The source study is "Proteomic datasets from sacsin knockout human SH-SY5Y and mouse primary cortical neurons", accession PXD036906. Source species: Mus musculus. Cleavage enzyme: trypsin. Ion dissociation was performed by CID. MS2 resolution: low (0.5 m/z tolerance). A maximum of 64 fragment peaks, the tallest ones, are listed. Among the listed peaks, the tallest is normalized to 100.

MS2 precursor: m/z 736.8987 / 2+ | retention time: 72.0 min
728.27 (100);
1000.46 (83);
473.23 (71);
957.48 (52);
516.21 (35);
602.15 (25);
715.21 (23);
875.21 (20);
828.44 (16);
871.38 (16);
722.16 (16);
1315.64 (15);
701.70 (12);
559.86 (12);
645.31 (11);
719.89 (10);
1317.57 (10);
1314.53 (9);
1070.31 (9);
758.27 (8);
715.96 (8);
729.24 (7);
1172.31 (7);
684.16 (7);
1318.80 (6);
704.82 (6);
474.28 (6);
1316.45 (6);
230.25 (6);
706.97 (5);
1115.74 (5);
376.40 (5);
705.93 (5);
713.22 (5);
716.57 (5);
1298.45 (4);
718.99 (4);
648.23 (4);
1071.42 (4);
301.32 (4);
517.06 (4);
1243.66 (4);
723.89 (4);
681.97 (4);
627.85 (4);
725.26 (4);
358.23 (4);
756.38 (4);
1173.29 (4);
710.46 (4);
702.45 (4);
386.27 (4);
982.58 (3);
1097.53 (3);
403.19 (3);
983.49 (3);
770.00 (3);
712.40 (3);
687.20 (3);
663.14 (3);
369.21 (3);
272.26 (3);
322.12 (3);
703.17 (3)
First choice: [TMT6plex]-AGDEILEINNR [0.99]
Modified residues: a TMT 6/10/11-plex tag on the N-terminus
Formula: C59[13C]4H106N17[15N]O22
Precursor error: -0.3 ppm
Protein: Rho guanine nucleotide exchange factor TIAM1 (Tiam1, Q60610)
Location: 891-901
Neutral mass: 1471.783 Da
Residues whose order the peaks leave open: A1-G2
Ion assignments:
358.23  b2
403.19  y3
473.23  b3
474.28  b3 13C
516.21  y4
517.06  y4 13C
602.15  b4
645.31  y5
715.21  b5
728.27  prec-H2O(2+)
758.27  y6
828.44  b6
871.38  y7
957.48  b7
982.58  y8-H2O
1000.46  y8
1070.31  b8
1071.42  b8 13C
1097.53  y9-H2O
1298.45  b10